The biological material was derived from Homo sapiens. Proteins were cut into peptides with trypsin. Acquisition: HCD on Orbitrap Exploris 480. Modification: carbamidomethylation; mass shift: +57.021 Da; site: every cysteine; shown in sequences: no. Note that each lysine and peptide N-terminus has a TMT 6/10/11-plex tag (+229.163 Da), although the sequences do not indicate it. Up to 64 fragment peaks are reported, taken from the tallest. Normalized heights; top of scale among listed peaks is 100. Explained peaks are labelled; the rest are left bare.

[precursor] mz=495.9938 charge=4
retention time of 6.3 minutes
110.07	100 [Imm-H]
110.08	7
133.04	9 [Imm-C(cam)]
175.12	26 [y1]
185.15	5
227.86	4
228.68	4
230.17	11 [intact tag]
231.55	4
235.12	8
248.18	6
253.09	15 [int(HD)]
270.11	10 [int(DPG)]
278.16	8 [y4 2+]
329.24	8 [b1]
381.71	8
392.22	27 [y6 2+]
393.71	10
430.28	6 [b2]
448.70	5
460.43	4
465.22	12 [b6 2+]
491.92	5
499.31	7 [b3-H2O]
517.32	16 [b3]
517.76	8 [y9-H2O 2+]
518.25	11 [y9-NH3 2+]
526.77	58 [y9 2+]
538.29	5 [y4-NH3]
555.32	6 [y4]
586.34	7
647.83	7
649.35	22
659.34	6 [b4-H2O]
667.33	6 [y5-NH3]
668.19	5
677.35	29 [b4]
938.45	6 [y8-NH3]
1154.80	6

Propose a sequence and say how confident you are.
VTSCHDPGDVEHSRR
Reliability: 99%
Not ruled out: none found

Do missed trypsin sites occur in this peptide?
1 in total, after R14.

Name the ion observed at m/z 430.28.
m/z 430.28 is due to b2, that is, the first 2 residues (VT), charge 1+.